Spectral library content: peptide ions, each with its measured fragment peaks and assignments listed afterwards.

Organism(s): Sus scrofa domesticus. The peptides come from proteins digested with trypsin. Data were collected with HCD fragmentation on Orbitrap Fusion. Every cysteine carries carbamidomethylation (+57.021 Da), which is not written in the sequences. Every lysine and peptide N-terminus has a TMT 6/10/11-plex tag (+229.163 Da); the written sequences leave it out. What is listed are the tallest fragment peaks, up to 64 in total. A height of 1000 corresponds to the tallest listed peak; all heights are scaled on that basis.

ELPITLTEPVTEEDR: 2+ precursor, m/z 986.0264
110.071 Th, 70
138.055 Th, 49
158.092 Th, 37 y1-NH3+
169.133 Th, 32
173.149 Th, 28
173.489 Th, 105
173.498 Th, 81
175.119 Th, 326 y1+
183.149 Th, 61 internal LP-CO
188.159 Th, 28
211.144 Th, 47 internal LP
230.170 Th, 474 tag ion
231.097 Th, 30 internal TE
248.180 Th, 134
273.119 Th, 30 y2-NH3+
290.146 Th, 87 y2+
294.181 Th, 29 internal PIT-H2O
298.176 Th, 39 internal PVT
301.207 Th, 26
312.192 Th, 42 internal PIT
331.218 Th, 250 a1+
343.254 Th, 47
359.212 Th, 1000 b1+
376.276 Th, 96
407.264 Th, 26
419.188 Th, 76 y3+
425.276 Th, 26 internal LPIT
427.218 Th, 26 internal TEPV
440.249 Th, 26
444.302 Th, 253 a2+
448.759 Th, 26
472.297 Th, 625 b2+
490.308 Th, 37
504.277 Th, 26
569.349 Th, 90 b3+
618.376 Th, 54
649.278 Th, 29 y5+
654.438 Th, 61 a4+
682.432 Th, 125 b4+
715.390 Th, 28
722.893 Th, 164
742.430 Th, 32
765.466 Th, 38 b5-H2O+
779.434 Th, 69
783.481 Th, 95 b5+
818.455 Th, 27
819.452 Th, 27
828.373 Th, 42 y7-NH3+
828.467 Th, 28
828.968 Th, 78
845.398 Th, 283 y7+
896.564 Th, 62 b6+
964.012 Th, 40
964.514 Th, 55
974.440 Th, 53 y8+
977.021 Th, 36 p-H2O++
977.521 Th, 62 p-NH3++
997.611 Th, 51 b7+
1075.484 Th, 102 y9+
1108.641 Th, 29 b8-H2O+
1126.651 Th, 72 b8+
1188.570 Th, 56 y10+
1289.618 Th, 96 y11+
1499.754 Th, 146 y13+
Match confidence: firm, 99%

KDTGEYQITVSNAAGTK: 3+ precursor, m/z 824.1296
158.092 Th, 46
173.128 Th, 41
173.492 Th, 315
175.119 Th, 74
202.082 Th, 33 internal SN
230.170 Th, 323 tag ion
248.180 Th, 62
273.212 Th, 66
301.208 Th, 63
333.187 Th, 75
351.730 Th, 65 b2++
376.275 Th, 123 y1+
402.256 Th, 33 b3++
429.266 Th, 65
444.221 Th, 35
462.230 Th, 212
477.324 Th, 67 y2+
481.289 Th, 55
495.287 Th, 221 b5++
516.293 Th, 43
534.344 Th, 279 y3+
562.820 Th, 89
576.818 Th, 189 b6++
585.333 Th, 173
605.382 Th, 252 y4+
617.344 Th, 40
626.849 Th, 301
631.845 Th, 38 b7-H2O++
640.847 Th, 1000 b7++
645.340 Th, 130
674.880 Th, 29
676.417 Th, 146 y5+
683.390 Th, 60
688.880 Th, 34 b8-NH3++
697.390 Th, 261 b8++
702.456 Th, 44 b2+
725.905 Th, 100
735.478 Th, 32
738.907 Th, 376 b9-H2O++
747.914 Th, 246 b9++
758.424 Th, 110
776.352 Th, 74
788.440 Th, 35 b10-H2O++
788.942 Th, 62 b10-NH3++
790.462 Th, 136 y6+
815.428 Th, 73
831.959 Th, 61 b11-H2O++
841.467 Th, 39
871.509 Th, 113
877.492 Th, 273 y7+
889.432 Th, 34
897.975 Th, 36 b12++
928.529 Th, 37
933.505 Th, 61 b13++
976.561 Th, 97 y8+
989.564 Th, 47 b5+
999.569 Th, 50
1002.524 Th, 73
1077.606 Th, 111 y9+
1152.633 Th, 53 b6+
1185.627 Th, 51
1219.598 Th, 39
1280.683 Th, 54 b7+
1772.196 Th, 32
Match confidence: firm, 99%

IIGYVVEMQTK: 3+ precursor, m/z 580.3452
101.071 Th, 32 immonium Q
102.055 Th, 72 immonium E
104.053 Th, 104 immonium M
120.081 Th, 33
136.076 Th, 180 immonium Y
149.074 Th, 26
167.081 Th, 100
171.149 Th, 27
173.496 Th, 72
185.092 Th, 59
201.123 Th, 47 internal VE-CO
213.087 Th, 22
215.084 Th, 29
229.118 Th, 87 internal VE
230.170 Th, 403 tag ion
233.095 Th, 34
243.080 Th, 38
248.181 Th, 42
255.134 Th, 22
260.106 Th, 44 internal MQ
285.184 Th, 20
285.676 Th, 43
294.189 Th, 100 y3-H2O++
315.259 Th, 123 a1+
343.254 Th, 241 b1+
376.275 Th, 606 y1+
433.297 Th, 34
456.338 Th, 147 b2+
459.313 Th, 30 y2-H2O+
477.323 Th, 585 y2+
487.308 Th, 27
489.359 Th, 54
491.302 Th, 23
505.318 Th, 31
513.360 Th, 457 b3+
570.344 Th, 44
576.354 Th, 32
587.370 Th, 86 y3-H2O+
588.356 Th, 183 y3-NH3+
605.381 Th, 308 y3+
635.362 Th, 28
648.427 Th, 276 a4+
663.423 Th, 22
675.423 Th, 40
676.422 Th, 1000 b4+
680.369 Th, 20
701.384 Th, 25
718.411 Th, 30 y4-H2O+
719.400 Th, 25 y4-NH3+
723.423 Th, 24
736.422 Th, 182 y4+
744.445 Th, 22
747.496 Th, 126 a5+
764.404 Th, 84
774.491 Th, 33
775.491 Th, 848 b5+
846.563 Th, 21 a6+
847.454 Th, 52 y5-H2O+
863.471 Th, 43
865.465 Th, 100 y5+
874.558 Th, 224 b6+
964.534 Th, 24 y6+
975.605 Th, 25 a7+
1003.601 Th, 178 b7+
Match confidence: firm, 99%

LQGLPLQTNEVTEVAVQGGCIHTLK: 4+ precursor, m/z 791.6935
110.071 Th, 432 immonium H
120.080 Th, 146
136.075 Th, 114
167.081 Th, 61
173.494 Th, 578
175.118 Th, 129
183.148 Th, 77 internal LP-CO
211.143 Th, 85 internal LP
213.086 Th, 76 internal TE-H2O
216.097 Th, 97 internal TN
230.170 Th, 497 tag ion
231.097 Th, 159 internal TE
244.092 Th, 94 internal NE
248.180 Th, 443
312.155 Th, 74 internal EVT-H2O
330.165 Th, 98 internal EVT
339.202 Th, 125 internal PLQ
343.254 Th, 84 b1+
364.235 Th, 64 y4++
369.739 Th, 70
376.275 Th, 449 y1+
401.203 Th, 77 internal TEVA
473.328 Th, 92
489.358 Th, 208 y2+
512.256 Th, 240
528.333 Th, 258 b3+
548.308 Th, 59
558.315 Th, 71
590.406 Th, 265 y3+
612.839 Th, 94 y9-H2O++
613.333 Th, 160 y9-NH3++
613.422 Th, 197 a4+
621.844 Th, 99 y9++
641.417 Th, 1000 b4+
649.852 Th, 70
650.352 Th, 81
654.822 Th, 135
662.375 Th, 215 y10-H2O++
671.379 Th, 148 y10++
683.337 Th, 97 internal PLQTNE
688.369 Th, 136
706.896 Th, 148 y11++
727.465 Th, 242 y4+
771.417 Th, 96
774.905 Th, 111
781.374 Th, 180
787.431 Th, 155 p-NH3++++
823.561 Th, 66 a6+
839.911 Th, 69
840.551 Th, 65 y5+
851.552 Th, 272 b6+
871.471 Th, 98 y14++
882.499 Th, 77
888.469 Th, 132
900.521 Th, 69
901.527 Th, 72
957.541 Th, 184
960.039 Th, 59
960.543 Th, 193
979.613 Th, 193 b7+
1001.551 Th, 118
1033.577 Th, 77
1114.620 Th, 139 y8+
1284.697 Th, 67
Match confidence: firm, 99%

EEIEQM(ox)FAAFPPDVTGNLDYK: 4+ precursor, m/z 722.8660
101.071 Th, 65 immonium Q
102.055 Th, 81 immonium E
120.081 Th, 880 immonium F
136.076 Th, 186 immonium Y
173.493 Th, 580
174.076 Th, 83
175.119 Th, 103
177.102 Th, 94
186.087 Th, 83
187.071 Th, 132
204.097 Th, 73
213.087 Th, 152 internal PD
227.102 Th, 98
230.170 Th, 507 tag ion
240.097 Th, 86 internal EQ-H2O
240.134 Th, 78
248.181 Th, 266
258.108 Th, 98 internal EQ
276.134 Th, 101
310.139 Th, 412 internal PPD
312.155 Th, 85 internal PDV
315.155 Th, 223
365.694 Th, 138
372.176 Th, 514 internal EIE
376.275 Th, 1000 y1+
381.213 Th, 156
409.208 Th, 154 internal PPDV
412.234 Th, 85
415.796 Th, 73
447.312 Th, 163
471.242 Th, 116
473.327 Th, 191
488.254 Th, 266 b2+
489.360 Th, 113
492.243 Th, 83
494.236 Th, 141
503.241 Th, 660
510.255 Th, 86 internal PPDVT
530.779 Th, 77
539.338 Th, 846 y2+
560.395 Th, 105
601.338 Th, 409 b3+
654.364 Th, 634 y3+
681.316 Th, 149
687.386 Th, 72
691.913 Th, 119
695.464 Th, 68
730.379 Th, 437 b4+
739.934 Th, 76
745.407 Th, 78
767.448 Th, 124 y4+
794.401 Th, 71
830.436 Th, 77
840.424 Th, 88 b5-H2O+
858.437 Th, 510 b5+
873.446 Th, 83
881.495 Th, 64 y5+
910.399 Th, 119
938.513 Th, 134 y6+
1005.473 Th, 304 b6+
1039.556 Th, 100 y7+
1057.607 Th, 81
1103.575 Th, 96
1294.612 Th, 67 b9+
Match confidence: firm, 99%

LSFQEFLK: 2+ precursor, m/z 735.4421
101.071 Th, 56 immonium Q
102.055 Th, 69 immonium E
110.071 Th, 197
120.081 Th, 306 immonium F
133.043 Th, 52
136.076 Th, 254
169.133 Th, 73
173.149 Th, 68
173.496 Th, 240
175.119 Th, 118
183.149 Th, 54
188.159 Th, 61
197.128 Th, 54
199.071 Th, 49
201.123 Th, 55
213.087 Th, 83
217.081 Th, 67
230.170 Th, 1000 tag ion
248.180 Th, 375
315.259 Th, 126 a1+
329.238 Th, 51
343.254 Th, 150 b1+
365.238 Th, 52
376.275 Th, 769 y1+
400.275 Th, 79
430.287 Th, 68 b2+
447.313 Th, 54
457.297 Th, 148
473.328 Th, 315
477.323 Th, 154
489.360 Th, 194 y2+
505.318 Th, 146
518.807 Th, 73
539.338 Th, 119
576.333 Th, 65
576.392 Th, 54
584.327 Th, 124
604.385 Th, 64
614.404 Th, 55
622.378 Th, 53
636.428 Th, 75 y3+
649.846 Th, 63
661.353 Th, 108
667.433 Th, 133
675.421 Th, 68
688.333 Th, 73
689.418 Th, 68
692.414 Th, 56
751.415 Th, 63
763.452 Th, 49
768.422 Th, 62
774.437 Th, 110
786.882 Th, 87
834.455 Th, 74 b5+
850.490 Th, 50
851.405 Th, 74
887.514 Th, 61
981.522 Th, 56 b6+
1016.561 Th, 54
1127.622 Th, 59 y7+
1312.758 Th, 60
1313.743 Th, 56
1314.753 Th, 71
1315.750 Th, 74
Match confidence: firm, 99%